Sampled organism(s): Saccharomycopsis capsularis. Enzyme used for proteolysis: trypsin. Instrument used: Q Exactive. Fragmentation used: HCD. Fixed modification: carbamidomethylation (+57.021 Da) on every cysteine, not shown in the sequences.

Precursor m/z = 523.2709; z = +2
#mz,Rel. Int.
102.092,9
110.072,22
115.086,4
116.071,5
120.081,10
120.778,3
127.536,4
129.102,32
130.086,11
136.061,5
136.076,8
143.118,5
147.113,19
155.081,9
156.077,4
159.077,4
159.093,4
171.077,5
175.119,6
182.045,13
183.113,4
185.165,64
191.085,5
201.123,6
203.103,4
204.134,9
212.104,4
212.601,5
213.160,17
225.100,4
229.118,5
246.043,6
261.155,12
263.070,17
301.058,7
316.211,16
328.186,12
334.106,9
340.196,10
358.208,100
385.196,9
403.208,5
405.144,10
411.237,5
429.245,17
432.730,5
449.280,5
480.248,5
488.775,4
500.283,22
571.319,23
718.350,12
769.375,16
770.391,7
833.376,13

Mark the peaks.
m/z 129.102: y1-18
m/z 130.086: y1-17
m/z 147.113: y1
m/z 155.081: int(PG)
m/z 185.165: a2
m/z 201.123: int(LD-28)
m/z 204.134: y2
m/z 212.104: int(PGG)
m/z 213.160: b2
m/z 229.118: int(LD)
m/z 261.155: y3
m/z 263.070: int(DM(+15.99))
m/z 328.186: b3
m/z 334.106: int(DM(+15.99)A)
m/z 340.196: y4-18
m/z 358.208: y4
m/z 405.144: int(DM(+15.99)AA)
m/z 429.245: y5
m/z 500.283: y6
m/z 571.319: y7
m/z 718.350: y8
m/z 833.376: y9

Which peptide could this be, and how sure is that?
VLDM(+15.99)AAAPGGK
Estimated confidence: secure

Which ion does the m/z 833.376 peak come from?
The m/z 833.376 peak is y9, meaning the last 9 residues (DMAAAPGGK), charge 1+.

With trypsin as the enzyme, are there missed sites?
No missed cleavages.